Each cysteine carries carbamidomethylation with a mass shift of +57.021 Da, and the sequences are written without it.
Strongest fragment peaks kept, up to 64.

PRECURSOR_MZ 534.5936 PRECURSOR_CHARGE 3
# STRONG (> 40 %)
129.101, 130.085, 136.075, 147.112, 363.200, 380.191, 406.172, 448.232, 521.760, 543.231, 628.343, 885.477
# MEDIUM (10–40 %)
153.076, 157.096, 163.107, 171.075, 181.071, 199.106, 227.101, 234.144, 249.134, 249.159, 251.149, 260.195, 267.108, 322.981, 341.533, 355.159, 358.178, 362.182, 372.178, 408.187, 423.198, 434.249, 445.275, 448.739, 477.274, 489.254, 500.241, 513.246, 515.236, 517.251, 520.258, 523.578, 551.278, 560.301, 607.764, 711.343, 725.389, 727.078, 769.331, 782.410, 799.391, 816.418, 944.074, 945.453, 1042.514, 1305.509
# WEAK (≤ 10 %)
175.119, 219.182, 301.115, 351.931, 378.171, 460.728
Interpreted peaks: 147.112 -> y1 +K; 260.195 -> y2 +L; 445.275 -> y4 +GQ; 560.301 -> y5 +D; 816.418 -> y7 +QQ; 945.453 -> y8 +E; 1042.514 -> y9 +P; 521.760 -> y9^2+; 711.343 -> y12^2+ +LEH; 181.071 -> b1 +[Carbamyl]-H; 423.198 -> b3 +LE; 607.764 -> b10^2+; 129.101 -> y1-H2O; 130.085 -> y1-NH3; 799.391 -> y7-NH3; 513.246 -> y9-NH3^2+; 153.076 -> a1; 301.115 -> int QDG; 355.159 -> int PEQ; 362.182 -> int LEH-H2O; 380.191 -> int LEH
Likeliest peptide: [Carbamyl]-HLEHPEQQDGQLK (confidence 65%); else anything else (confidence 35%)
Observed mass: 1600.759 Da

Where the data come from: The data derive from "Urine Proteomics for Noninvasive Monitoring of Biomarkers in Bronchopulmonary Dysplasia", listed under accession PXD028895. Sample species: Homo sapiens. Proteins were proteolysed with trypsin. MS2 spectra: HCD, acquired on Q Exactive.